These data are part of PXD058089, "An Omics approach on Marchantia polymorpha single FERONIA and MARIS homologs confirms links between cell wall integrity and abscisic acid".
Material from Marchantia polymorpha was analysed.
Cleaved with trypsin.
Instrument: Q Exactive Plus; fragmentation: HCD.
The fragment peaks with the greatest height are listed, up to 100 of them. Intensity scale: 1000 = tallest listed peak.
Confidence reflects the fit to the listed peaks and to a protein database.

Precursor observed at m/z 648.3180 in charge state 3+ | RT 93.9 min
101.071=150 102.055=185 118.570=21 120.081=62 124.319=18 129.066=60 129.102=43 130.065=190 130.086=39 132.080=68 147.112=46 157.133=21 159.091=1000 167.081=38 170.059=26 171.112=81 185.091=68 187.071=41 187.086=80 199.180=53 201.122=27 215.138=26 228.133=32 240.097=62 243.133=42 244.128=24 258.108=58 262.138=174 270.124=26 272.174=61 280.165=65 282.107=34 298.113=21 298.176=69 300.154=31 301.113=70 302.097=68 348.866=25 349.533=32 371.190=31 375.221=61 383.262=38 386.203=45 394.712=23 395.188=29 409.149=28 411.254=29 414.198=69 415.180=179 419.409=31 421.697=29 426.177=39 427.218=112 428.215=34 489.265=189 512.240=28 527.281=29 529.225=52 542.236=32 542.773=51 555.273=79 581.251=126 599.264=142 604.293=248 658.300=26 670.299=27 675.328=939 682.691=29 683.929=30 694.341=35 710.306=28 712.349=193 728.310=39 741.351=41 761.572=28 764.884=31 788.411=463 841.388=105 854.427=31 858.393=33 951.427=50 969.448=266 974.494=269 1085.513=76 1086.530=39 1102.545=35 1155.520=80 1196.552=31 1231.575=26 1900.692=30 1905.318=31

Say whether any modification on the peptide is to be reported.
No, nothing to report.

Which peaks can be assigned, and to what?
147.11 [y1+ +K], 262.14 [y2+ +D], 375.22 [y3+ +L], 489.27 [y4+ +N], 604.29 [y5+ +D], 675.33 [y6+ +A], 788.41 [y7+ +L], 394.71 [y7++], 974.49 [y8+ +W], 1102.55 [y9+ +Q], 1231.58 [y10+ +E], 764.88 [y13++ +PSL], 171.11 [b2+ +IG], 300.15 [b3+ +E], 415.18 [b4+ +D], 512.24 [b5+ +P], 599.26 [b6+ +S], 712.35 [b7+ +L], 841.39 [b8+ +E], 969.45 [b9+ +Q], 1155.52 [b10+ +W], 129.10 [y1-H2O+], 130.09 [y1-NH3+], 244.13 [y2-H2O+], 658.30 [y6-NH3+], 1085.51 [y9-NH3+], 542.77 [y9-H2O++], 581.25 [b6-H2O+], 694.34 [b7-H2O+], 951.43 [b9-H2O+], 167.08 [internal PS-H2O], 185.09 [internal PS], 187.07 [internal GE], 201.12 [internal SL], 215.14 [internal LE-CO], 228.13 [internal NL], 240.10 [internal EQ-H2O], 243.13 [internal LE], 258.11 [internal EQ], 280.17 [internal PSL-H2O], 298.18 [internal PSL], 301.11 [internal ADN], 302.10 [internal GED], 371.19 [internal LEQ], 414.20 [internal LADN], 427.22 [internal PSLE], 555.27 [internal PSLEQ], 741.35 [internal PSLEQW], 101.07 [imm. Q], 102.06 [imm. E], 159.09 [imm. W]

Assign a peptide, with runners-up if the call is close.
IGEDPSLEQWLADNLDK [99%]

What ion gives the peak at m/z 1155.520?
Identity of m/z 1155.520: b10+ - the first 10 residues (IGEDPSLEQW), charge 1+.